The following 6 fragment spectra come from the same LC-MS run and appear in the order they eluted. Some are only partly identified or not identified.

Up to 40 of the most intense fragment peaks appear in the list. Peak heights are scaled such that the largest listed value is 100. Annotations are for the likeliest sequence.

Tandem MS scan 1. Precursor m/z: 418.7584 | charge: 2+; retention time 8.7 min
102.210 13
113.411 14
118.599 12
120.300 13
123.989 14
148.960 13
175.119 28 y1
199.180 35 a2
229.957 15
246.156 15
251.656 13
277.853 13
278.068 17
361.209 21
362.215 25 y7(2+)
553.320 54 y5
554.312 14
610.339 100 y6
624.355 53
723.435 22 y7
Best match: ILGAHGIR (fairly confident, 95%)
Chemical formula: C37H65N13O9
Matched intensity: 52%
Bonds covered: 4 of 7
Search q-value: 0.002
Source protein: Ribosome maturation factor RimM (rimM, A0A4P9CCV9)
Organism: Eubacterium maltosivorans

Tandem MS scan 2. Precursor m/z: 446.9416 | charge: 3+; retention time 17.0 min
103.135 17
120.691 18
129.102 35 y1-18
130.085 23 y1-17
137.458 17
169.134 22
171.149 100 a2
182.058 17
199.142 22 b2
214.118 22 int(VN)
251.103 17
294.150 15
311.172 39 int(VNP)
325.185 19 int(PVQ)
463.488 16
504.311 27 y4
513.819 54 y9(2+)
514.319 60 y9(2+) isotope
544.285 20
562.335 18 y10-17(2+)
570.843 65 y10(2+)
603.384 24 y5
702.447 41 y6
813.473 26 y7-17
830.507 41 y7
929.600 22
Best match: VVNPVQVVTQKK (confident, 99%)
Chemical formula: C60H107N17O17
Matched intensity: 77%
Bonds covered: 6 of 11
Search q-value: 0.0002
Source protein: Carbamoyl phosphate synthase small chain (carA, A0A4P9C817)
Organism: Eubacterium maltosivorans

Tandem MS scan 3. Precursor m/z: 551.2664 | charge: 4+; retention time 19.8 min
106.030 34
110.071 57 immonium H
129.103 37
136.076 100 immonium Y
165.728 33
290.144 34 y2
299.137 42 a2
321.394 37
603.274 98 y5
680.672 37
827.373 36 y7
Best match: YYKEHVDILDVSHPTDDR (tentative, 60%); or something else (tentative, 40%)

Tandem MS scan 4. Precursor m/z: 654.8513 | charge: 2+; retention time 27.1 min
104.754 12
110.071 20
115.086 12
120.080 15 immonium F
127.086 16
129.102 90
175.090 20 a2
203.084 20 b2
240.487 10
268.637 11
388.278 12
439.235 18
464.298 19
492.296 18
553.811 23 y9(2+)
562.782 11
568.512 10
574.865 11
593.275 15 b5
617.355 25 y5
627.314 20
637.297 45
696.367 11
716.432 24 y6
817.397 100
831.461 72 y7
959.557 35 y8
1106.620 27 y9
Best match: AMFKDVLETVR (confident, 99%)
Chemical formula: C58H97N15O17S
Matched intensity: 38%
Bonds covered: 5 of 10
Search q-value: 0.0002
Source protein: UPF0210 protein CPZ25_004970 (CPZ25_004970, A0A2A5T9U1)
Organism: Eubacterium maltosivorans

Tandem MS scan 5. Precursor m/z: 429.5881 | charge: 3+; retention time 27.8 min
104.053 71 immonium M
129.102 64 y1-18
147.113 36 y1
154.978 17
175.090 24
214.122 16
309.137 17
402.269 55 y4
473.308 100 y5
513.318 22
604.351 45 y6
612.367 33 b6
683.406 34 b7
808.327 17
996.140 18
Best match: LKALADAMAAAIK (fairly confident, 90%)
Chemical formula: C57H103N15O16S
Matched intensity: 77%
Bonds covered: 5 of 12
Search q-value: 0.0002
Source protein: FprA family A-type flavoprotein (CPZ25_007960, A0A4P9C991)
Organism: Eubacterium maltosivorans

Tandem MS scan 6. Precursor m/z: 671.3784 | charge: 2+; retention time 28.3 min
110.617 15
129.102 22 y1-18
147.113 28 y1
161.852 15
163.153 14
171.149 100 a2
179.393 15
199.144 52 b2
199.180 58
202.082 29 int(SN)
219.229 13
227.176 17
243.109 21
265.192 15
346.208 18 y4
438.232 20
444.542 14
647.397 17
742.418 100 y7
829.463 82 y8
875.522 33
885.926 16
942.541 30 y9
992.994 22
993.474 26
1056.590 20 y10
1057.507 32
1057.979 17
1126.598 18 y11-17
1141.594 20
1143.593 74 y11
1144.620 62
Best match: VVSNLSPWLAGAK (confident, 99%)
Chemical formula: C62H100N16O17
Matched intensity: 55%
Bonds covered: 7 of 12
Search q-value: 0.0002
Source protein: Phosphoribosylformylglycinamidine synthase (CPZ25_008265, A0A4P9C7C1)
Organism: Eubacterium maltosivorans

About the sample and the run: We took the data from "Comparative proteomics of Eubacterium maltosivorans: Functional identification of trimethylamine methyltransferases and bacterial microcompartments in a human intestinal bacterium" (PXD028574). This sample is of Eubacterium maltosivorans origin. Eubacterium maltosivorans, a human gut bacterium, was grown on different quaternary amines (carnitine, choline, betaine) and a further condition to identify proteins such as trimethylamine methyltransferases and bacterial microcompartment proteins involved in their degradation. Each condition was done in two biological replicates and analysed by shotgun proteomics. The sample: material: cells; medium: basal medium with 2.5 g/L peptone and 2.5 g/L yeast extract; time: late exponential phase. The digestion used trypsin. Run on Orbitrap Exploris 480, fragmented with HCD.